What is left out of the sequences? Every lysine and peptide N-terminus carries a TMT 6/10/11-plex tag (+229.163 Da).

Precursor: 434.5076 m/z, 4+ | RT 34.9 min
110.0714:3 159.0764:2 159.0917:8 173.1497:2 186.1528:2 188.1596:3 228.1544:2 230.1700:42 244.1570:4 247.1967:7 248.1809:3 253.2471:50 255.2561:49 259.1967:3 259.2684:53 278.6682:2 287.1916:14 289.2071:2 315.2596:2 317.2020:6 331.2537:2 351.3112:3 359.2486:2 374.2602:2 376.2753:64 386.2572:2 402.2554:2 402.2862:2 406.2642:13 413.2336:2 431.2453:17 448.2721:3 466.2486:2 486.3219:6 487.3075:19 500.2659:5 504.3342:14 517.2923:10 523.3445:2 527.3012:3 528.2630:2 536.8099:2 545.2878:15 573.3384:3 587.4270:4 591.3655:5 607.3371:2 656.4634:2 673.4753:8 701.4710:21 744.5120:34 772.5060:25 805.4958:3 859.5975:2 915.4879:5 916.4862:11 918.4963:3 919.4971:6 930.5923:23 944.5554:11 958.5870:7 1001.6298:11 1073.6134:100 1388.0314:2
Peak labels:
| m/z | ion |
|---|---|
| 376.2753 | y(1) +K |
| 504.3342 | y(2) +Q |
| 591.3655 | y(3) +S |
| 587.4270 | b(1) +K |
| 701.4710 | b(2) +N |
| 772.5060 | b(3) +A |
| 958.5870 | b(4) +W |
| 1073.6134 | b(5) +D |
| 359.2486 | y(1)-NH3 |
| 486.3219 | y(2)-H2O |
| 487.3075 | y(2)-NH3 |
| 244.1570 | y(2)-NH3++ |
| 607.3371 | b(7)-H2O++ |
| 673.4753 | a(2) |
| 744.5120 | a(3) |
| 930.5923 | a(4) |
| 159.0764 | internal AS |
| 159.0917 | imm(W) |
| 230.1700 | cleaved tag |
Likeliest peptide: KNAWDASQK 0.99
PTMs: only the fixed ones; Elemental formula: C69[13C]12H130N17[15N]3O21; Calculated mass: 1734.0033 Da; Error: -1.2 ppm; Bonds covered: 8 of 8; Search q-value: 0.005; From protein: Uncharacterized protein (KIW84_040763, A0A9D5AKI1); Protein positions: 133-141; Observed mass: 1734.001 Da; Order not shown by the fragments: none

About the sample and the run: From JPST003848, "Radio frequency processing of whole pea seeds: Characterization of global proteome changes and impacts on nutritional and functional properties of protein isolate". Origin (species): Lathyrus oleraceus subsp. oleraceus. Sample conditions: material: seed protein isolate. The sample was digested using trypsin. The spectra were recorded on Q Exactive.